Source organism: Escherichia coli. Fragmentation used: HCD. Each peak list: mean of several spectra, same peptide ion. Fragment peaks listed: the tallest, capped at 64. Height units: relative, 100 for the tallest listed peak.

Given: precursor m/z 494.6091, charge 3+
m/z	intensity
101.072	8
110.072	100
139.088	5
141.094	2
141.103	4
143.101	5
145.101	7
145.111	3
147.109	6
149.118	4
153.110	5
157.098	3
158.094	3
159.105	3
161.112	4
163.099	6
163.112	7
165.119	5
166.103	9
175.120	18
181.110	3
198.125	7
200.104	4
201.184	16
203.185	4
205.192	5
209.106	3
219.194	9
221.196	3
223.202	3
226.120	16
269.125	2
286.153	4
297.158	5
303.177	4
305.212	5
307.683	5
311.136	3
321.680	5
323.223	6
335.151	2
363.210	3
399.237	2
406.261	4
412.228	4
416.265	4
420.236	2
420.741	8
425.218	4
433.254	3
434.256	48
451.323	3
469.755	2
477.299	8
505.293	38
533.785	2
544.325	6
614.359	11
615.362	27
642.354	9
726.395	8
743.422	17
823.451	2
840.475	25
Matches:
#1 (itraq8)-EAHPQAQLQR: 99%
Modifications: an iTRAQ 8-plex tag on the N-terminus | Formula: C56[13C]7H104N21[15N]O19 | Bond coverage: 9 of 9 | Protein: tRNA 5-methylaminomethyl-2-thiouridine biosynthesis bifunctional protein MnmC (mnmC, P77182) | Organism: Escherichia coli | Stretches of unproven order: none
Annotation:
ion	m/z
imm. Q	101.072
imm. H	110.072
y1-NH3	158.094
y1	175.120
internal AH-CO	181.110
internal PQ-CO	198.125
internal QA	200.104
internal AH	209.106
internal PQ	226.120
y2-NH3	286.153
internal PQA	297.158
y2	303.177
intact tag	305.212
b3++	321.680
y3-NH3	399.237
a1	406.261
y7-NH3++	412.228
y3	416.265
y7++	420.741
internal PQAQ	425.218
b1	434.256
b6++	469.755
a2	477.299
b2	505.293
b7++	533.785
y4	544.325
a3	614.359
y5	615.362
b3	642.354
y6-NH3	726.395
y6	743.422
y7-NH3	823.451
y7	840.475